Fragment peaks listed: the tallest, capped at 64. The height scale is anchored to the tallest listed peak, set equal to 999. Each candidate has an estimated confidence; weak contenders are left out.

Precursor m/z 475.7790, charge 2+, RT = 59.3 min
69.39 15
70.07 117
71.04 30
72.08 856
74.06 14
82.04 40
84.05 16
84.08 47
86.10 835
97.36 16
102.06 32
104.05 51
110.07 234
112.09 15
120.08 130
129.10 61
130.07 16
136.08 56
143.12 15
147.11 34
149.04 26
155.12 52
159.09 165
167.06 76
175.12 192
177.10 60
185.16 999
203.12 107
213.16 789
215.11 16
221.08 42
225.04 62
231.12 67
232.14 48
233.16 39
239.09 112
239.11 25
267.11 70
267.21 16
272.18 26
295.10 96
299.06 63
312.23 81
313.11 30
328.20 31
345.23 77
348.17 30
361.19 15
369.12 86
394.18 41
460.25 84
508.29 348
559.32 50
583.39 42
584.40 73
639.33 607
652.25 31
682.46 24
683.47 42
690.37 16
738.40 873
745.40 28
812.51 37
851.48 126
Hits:
  VLVMYLGR - almost certain, 99%
Molecular formula: C44H75N11O10S; Matched intensity: 73%; Bond coverage: 7 of 7; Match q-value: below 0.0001; Source protein: Oligopeptide/dipeptide ABC transporter, ATPase subunit (Pden_1324, A1B1N5); Position in protein: 230-237; Organism: Paracoccus denitrificans; Neutral mass: 949.543 Da; Order not shown by the fragments: none
Assigned peaks: a2 = 185.16, y6 = 738.40, imm V = 72.08, imm L/I = 86.10, b2 = 213.16, y5 = 639.33, y4 = 508.29, y1 = 175.12, y7 = 851.48, int VM-CO = 203.12, b3 = 312.23, y3 = 345.23, int VM = 231.12, imm Y = 136.08, imm M = 104.05, y2 = 232.14, int VMY = 394.18, y3-NH3 = 328.20, y2-NH3 = 215.11, y6-NH3^2 = 361.19, imm R-NH3 = 112.09

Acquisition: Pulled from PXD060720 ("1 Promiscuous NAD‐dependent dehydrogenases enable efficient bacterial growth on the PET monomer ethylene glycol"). This sample is of Paracoccus denitrificans SD1 origin. The study asks which enzymes let Paracoccus denitrificans grow on the PET monomer ethylene glycol. Label-free whole-cell proteomics compared cells grown on ethylene glycol with cells grown on glyoxylate, and also profiled laboratory-evolved strains grown on ethylene glycol. Cell pellets lysed in detergent with heat and sonication, reduced (TCEP), alkylated (iodoacetamide), SP3 cleanup and tryptic digest, C18 desalting; nanoLC C18 reversed-phase, Orbitrap, data-independent acquisition. Experimental condition: material: cells. Digestion enzyme: trypsin. Run on Orbitrap Exploris 480, fragmented with HCD.